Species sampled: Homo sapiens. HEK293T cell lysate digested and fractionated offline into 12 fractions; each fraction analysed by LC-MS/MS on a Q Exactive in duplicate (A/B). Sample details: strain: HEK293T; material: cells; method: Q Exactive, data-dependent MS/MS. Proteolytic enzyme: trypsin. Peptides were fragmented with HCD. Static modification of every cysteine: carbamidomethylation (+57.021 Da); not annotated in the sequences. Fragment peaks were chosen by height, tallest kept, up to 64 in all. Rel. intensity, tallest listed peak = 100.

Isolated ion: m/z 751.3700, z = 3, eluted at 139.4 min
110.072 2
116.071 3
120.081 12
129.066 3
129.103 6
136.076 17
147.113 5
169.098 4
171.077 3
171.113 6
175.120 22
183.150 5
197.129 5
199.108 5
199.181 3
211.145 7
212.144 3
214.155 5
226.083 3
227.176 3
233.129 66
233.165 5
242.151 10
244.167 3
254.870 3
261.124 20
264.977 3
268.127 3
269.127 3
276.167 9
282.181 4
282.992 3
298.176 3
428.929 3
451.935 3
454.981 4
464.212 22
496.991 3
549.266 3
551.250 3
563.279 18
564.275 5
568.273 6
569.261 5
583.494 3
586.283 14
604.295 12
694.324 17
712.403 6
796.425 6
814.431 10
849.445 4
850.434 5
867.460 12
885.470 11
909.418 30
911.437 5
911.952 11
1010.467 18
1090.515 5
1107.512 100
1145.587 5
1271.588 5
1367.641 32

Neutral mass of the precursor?
(m/z − 1.00728) × 3 = 2251.088 Da.

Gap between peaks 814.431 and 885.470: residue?
Taking the difference yields 71.039, in agreement with alanine (A), residue mass 71.037.

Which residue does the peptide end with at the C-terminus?
The residue is arginine (R).

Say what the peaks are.
* 175.120 = y1 +R
* 464.212 = y4 +SSD
* 563.279 = y5 +V
* 694.324 = y6 +M
* 909.418 = y8 +SQ
* 1010.467 = y9 +T
* 1107.512 = y10 +P
* 1367.641 = y12 +PY
* 242.151 = b2 +QL
* 604.295 = b6
* 814.431 = b8 +PL
* 885.470 = b9 +A
* 1145.587 = b11 +PY
* 586.283 = b6-18
* 796.425 = b8-18
* 867.460 = b9-18
* 214.155 = a2
* 169.098 = internal AP
* 171.113 = internal PT-28
* 183.150 = internal PL-28
* 199.108 = internal PT
* 211.145 = internal PL
* 233.129 = internal PY-28
* 261.124 = internal PY
* 282.181 = internal PLA
* 298.176 = internal SPL
* 136.076 = Imm-Y

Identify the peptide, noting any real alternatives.
QLSSTSPLAPYPTSQMVSSDR (99%)